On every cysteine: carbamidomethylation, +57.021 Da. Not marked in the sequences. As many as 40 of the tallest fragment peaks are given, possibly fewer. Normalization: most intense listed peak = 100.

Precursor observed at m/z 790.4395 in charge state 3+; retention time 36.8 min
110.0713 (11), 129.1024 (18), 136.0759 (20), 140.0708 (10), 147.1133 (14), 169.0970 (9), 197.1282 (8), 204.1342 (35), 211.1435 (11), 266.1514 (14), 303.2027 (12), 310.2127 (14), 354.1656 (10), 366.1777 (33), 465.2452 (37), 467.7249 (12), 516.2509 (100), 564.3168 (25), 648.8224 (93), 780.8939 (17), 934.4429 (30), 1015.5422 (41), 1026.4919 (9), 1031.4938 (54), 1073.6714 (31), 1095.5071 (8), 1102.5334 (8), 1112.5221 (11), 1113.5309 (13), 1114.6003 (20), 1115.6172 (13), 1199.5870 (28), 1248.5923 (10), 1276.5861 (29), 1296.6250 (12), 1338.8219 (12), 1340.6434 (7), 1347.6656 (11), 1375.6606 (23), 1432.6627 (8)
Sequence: IPVLSPKPAVAPPAPPSSSQLCR
Est. probability: 90%
Calculated mass: 2368.2937 Da; Mass error: +1.3 ppm; Explained intensity: 48%; Bond coverage: 7 of 22; Measured neutral mass: 2368.297 Da
Ion assignments: internal PA at 169.0970 | internal PV at 197.1282 | b2 at 211.1435 | internal APP at 266.1514 | b3 at 310.2127 | y8++ at 467.7249 | y9++ at 516.2509 | y12++ at 648.8224 | y8 at 934.4429 | y9 at 1031.4938 | b11 at 1073.6714 | y10 at 1102.5334 | y11 at 1199.5870 | b14 at 1338.8219

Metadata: Experimental condition: run type: standard. Which fragmentation method? HCD. These are synthetic peptides, not a digest.